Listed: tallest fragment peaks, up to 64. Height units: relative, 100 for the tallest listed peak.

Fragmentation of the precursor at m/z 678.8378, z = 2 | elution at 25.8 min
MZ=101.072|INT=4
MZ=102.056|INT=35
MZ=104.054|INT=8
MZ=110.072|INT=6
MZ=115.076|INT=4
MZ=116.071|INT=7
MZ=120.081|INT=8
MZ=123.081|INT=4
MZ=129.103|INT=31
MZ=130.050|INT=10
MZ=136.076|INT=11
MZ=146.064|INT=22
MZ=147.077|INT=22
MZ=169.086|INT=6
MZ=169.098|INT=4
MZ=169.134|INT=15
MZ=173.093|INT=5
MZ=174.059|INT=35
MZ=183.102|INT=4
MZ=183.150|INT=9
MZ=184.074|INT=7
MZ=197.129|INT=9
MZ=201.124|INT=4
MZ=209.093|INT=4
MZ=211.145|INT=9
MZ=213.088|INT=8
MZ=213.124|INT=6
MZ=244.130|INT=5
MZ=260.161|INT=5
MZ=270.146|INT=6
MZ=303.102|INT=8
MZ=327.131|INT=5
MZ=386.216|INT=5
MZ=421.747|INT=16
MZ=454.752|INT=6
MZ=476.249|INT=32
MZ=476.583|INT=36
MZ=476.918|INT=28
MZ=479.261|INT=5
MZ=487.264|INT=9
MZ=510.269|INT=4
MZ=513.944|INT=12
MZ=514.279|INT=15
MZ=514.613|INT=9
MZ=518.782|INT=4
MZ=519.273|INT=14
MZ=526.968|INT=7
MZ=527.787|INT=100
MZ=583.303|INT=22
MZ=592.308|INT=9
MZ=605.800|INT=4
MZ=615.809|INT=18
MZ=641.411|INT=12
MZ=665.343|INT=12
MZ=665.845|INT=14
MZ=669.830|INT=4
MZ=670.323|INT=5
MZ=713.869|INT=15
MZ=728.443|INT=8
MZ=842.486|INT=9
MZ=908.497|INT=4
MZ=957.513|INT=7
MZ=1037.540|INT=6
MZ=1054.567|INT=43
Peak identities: y1 = 147.08 | y2 = 260.16 | y5 = 641.41 | y6 = 728.44 | y7 = 842.49 | y7++ = 421.75 | y8 = 957.51 | y8++ = 479.26 | y9 = 1054.57 | y9++ = 527.79 | y10++ = 592.31 | b1 = 174.06 | b2 = 303.10 | b10++ = 605.80 | y1-NH3 = 130.05 | y9-NH3 = 1037.54 | y9-H2O++ = 518.78 | y9-NH3++ = 519.27 | y10-H2O++ = 583.30 | a1 = 146.06 | precursor-H2O++ = 669.83 | precursor-NH3++ = 670.32 | internal PD = 213.09 | internal PDN = 327.13 | immonium Q = 101.07 | immonium E = 102.06 | immonium M = 104.05
Ranked matches: {"(+42.01)-MEPDNSPRKIQ": "firm, 99%"}
PTMs: acetylation on the N-terminus; Elemental formula: C56H93N17O20S; Share of listed intensity explained: 52%; Cleavages seen: 8 of 10; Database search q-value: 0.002; Observed mass: 1355.661 Da

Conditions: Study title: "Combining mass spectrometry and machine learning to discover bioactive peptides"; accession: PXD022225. The sample was taken from Mus musculus. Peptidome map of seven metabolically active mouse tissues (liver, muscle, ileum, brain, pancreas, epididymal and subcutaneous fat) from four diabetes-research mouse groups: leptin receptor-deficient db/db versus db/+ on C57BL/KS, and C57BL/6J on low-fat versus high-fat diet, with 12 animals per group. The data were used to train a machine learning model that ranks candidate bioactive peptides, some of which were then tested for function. The workflow contained no protease digestion step. Fragment ions were generated by HCD.